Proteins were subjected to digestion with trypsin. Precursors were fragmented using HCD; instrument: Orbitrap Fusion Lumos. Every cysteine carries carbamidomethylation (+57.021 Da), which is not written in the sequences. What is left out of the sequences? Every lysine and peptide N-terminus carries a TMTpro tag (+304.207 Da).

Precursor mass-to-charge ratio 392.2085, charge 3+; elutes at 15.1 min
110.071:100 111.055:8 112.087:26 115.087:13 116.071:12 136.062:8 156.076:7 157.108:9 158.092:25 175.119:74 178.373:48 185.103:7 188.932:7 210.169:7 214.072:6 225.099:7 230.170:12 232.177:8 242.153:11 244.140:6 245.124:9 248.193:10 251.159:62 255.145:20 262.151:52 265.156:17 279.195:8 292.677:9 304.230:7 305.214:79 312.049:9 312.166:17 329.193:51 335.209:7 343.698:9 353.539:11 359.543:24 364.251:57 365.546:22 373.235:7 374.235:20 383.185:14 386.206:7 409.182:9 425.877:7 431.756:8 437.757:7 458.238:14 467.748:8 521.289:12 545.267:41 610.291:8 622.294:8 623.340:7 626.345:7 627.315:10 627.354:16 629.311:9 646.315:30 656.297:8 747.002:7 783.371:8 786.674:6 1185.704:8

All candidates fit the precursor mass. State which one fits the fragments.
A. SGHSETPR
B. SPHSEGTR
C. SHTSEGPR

C: SHTSEGPR. How many b and y ions match? 2 for A, 2 for B and 7 for C.

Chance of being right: 99%
Peak assignments:
  175.12 y1
  329.19 y3
  458.24 y4
  545.27 y5
  646.32 y6
  783.37 y7
  265.16 b2^2+
  157.11 y1-18
  158.09 y1-17
  255.15 y2-17
  312.17 y3-17
  383.19 y7-18^2+
  364.25 a1
  386.21 parent-18^3+
  110.07 H immonium
  112.09 R-17 immonium
  305.21 whole tag